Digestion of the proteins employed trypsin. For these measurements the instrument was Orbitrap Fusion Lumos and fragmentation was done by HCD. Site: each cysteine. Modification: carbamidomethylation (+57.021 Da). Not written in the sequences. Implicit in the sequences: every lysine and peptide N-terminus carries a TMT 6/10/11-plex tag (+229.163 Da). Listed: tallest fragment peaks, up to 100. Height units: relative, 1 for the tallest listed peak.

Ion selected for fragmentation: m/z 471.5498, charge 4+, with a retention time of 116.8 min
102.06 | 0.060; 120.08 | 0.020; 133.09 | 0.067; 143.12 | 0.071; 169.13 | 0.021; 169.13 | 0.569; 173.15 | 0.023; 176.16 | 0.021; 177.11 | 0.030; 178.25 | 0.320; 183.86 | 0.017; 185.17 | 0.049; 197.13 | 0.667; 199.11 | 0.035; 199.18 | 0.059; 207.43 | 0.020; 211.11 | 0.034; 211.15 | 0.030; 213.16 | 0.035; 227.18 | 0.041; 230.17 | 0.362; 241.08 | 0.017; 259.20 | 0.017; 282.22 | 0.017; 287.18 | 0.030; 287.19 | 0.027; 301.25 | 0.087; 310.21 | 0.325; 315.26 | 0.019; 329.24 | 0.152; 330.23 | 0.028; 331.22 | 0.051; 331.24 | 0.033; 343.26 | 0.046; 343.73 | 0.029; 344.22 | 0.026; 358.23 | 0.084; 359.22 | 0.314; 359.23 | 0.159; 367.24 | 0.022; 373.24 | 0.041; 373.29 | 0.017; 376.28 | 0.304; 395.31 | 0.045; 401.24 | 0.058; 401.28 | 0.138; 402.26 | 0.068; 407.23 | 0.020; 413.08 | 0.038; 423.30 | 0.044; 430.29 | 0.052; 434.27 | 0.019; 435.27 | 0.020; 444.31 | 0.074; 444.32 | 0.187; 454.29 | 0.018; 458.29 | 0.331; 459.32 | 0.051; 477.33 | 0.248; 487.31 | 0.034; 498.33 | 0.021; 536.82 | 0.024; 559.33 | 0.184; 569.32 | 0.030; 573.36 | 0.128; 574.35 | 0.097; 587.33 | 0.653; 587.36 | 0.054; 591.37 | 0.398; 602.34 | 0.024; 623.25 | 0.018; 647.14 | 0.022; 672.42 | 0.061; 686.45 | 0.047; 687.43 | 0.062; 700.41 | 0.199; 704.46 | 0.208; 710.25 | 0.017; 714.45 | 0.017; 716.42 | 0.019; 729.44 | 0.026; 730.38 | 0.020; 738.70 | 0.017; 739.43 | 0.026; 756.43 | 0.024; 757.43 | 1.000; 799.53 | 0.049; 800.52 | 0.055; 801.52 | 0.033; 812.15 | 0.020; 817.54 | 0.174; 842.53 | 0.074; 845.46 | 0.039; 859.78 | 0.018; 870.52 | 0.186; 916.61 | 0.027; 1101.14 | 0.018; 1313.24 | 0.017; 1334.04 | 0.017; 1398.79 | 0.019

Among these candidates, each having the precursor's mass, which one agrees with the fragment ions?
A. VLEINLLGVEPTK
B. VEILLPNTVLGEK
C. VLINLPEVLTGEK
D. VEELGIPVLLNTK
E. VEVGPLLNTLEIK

The answer is VEELGIPVLLNTK, option D.

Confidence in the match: firm
Marked peaks: y1 376.28, y2 477.33, y3 591.37, y4 704.46, y5 817.54, y6 916.61, b1 329.24, b2 458.29, b3 587.33, b4 700.41, b5 757.43, b6 870.52, y2-H2O 459.32, y3-H2O 573.36, y3-NH3 574.35, y3-H2O++ 287.18, y4-H2O 686.45, y4-NH3 687.43, y4-H2O++ 343.73, y4-NH3++ 344.22, y5-H2O 799.53, y7-H2O++ 498.33, b3-H2O 569.32, b5-H2O 739.43, a1 301.25, a2 430.29, a3 559.33, a4 672.42, a5 729.44, a6 842.53, internal-PV-CO 169.13, internal-VL-CO 185.17, internal-PV 197.13, internal-LL-CO 199.18, internal-IP 211.15, internal-VL 213.16, internal-LL 227.18, internal-IPV 310.21, internal-GIPV 367.24, internal-IPVL 423.30, imm E 102.06, intact tag 230.17